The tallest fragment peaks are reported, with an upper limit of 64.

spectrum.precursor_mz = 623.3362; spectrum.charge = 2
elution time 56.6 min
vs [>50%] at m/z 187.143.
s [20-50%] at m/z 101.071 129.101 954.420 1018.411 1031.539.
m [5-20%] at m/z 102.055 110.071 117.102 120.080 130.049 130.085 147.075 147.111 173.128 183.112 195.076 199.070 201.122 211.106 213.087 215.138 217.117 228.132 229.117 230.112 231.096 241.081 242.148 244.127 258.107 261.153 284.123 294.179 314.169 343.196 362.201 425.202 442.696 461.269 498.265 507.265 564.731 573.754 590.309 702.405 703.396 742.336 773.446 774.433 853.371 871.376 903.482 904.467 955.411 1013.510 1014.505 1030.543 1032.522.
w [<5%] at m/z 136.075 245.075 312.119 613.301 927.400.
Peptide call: TIQEALQ(+0.98)VTNK - 99%
PTMs: deamidation on Q7; Mass error: -2.7 ppm; Matched intensity: 60%; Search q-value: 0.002; Species: Blautia producta; Precursor neutral mass: 1244.658 Da; Residues whose order the peaks leave open: T1-I2
Fragment annotation: 187.143 a2, 1031.539 y9, 129.101 y1-18, 101.071 Q immonium, 774.433 y7, 1014.505 y9-17, 903.482 y8, 362.201 y3, 507.265 y9-18^2+, 590.309 y5, 215.138 b2, 102.055 E immonium, 461.269 y4, 201.122 internal VT, 230.112 internal QE-28, 703.396 y6, 147.111 y1, 258.107 internal QE, 244.127 y2-17, 130.085 y1-17, 173.128 internal VT-28, 314.169 internal EAL, 261.153 y2, 1013.510 y9-18, 242.148 internal IQ, 229.117 internal Q(+0.98)V, 183.112 internal VT-18, 343.196 b3

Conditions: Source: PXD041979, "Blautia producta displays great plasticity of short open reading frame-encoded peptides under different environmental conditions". The specimen is from Blautia producta ATCC 27340 = DSM 2950. Recorded for this sample: strain: DSM 2950; genome: CP039126; material: cells; time: exponential phase; medium: YCFA; extract: low-molecular-weight fraction, basic depletion (ACN/TEAB). For digestion, trypsin was used. Fragmentation mode: HCD.